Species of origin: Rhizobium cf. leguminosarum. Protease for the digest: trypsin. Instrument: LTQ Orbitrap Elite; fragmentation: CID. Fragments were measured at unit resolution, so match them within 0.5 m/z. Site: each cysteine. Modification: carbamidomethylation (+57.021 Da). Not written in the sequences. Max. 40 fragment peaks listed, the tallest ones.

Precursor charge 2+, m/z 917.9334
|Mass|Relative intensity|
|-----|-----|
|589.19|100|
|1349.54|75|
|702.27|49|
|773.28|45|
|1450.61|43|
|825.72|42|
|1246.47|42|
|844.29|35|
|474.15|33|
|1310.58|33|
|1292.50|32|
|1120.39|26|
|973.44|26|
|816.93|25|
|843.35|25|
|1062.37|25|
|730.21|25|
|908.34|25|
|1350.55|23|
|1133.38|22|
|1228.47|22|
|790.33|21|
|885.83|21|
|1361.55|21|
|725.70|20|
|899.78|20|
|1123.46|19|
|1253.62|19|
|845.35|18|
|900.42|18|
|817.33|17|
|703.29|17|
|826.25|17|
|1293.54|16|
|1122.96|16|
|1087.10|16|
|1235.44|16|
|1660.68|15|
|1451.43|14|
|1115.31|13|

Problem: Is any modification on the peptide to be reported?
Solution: Yes: oxidation on M9.

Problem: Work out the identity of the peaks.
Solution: {"474.15": "y3", "589.19": "y4", "702.27": "y5", "703.29": "y5 M+1", "725.70": "y13^2", "773.28": "y6", "790.33": "y14^2", "816.93": "y15-H2O^2", "825.72": "y15^2", "844.29": "y7", "845.35": "y7 M+1", "973.44": "y8", "1062.37": "b11", "1115.31": "b12-H2O", "1120.39": "y9", "1133.38": "b12", "1228.47": "b13-H2O", "1235.44": "y10", "1246.47": "b13", "1292.50": "y11", "1293.54": "y11 M+1", "1349.54": "y12", "1350.55": "y12 M+1", "1361.55": "b14", "1450.61": "y13", "1451.43": "y13 M+1", "1660.68": "b16"}

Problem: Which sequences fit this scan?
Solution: ALAETGGDM(ox)EAAIDWLR - almost certain

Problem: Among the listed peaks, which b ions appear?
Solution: b11, b12, b13, b14 and b16.

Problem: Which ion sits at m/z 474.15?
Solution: The signal at m/z 474.15 corresponds to y3, namely the last 3 residues (WLR), charge 1+.

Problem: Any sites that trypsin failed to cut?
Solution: None present.

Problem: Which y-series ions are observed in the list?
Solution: y3, y4, y5, y6, y7, y8, y9, y10, y11, y12, y13, y14 and y15.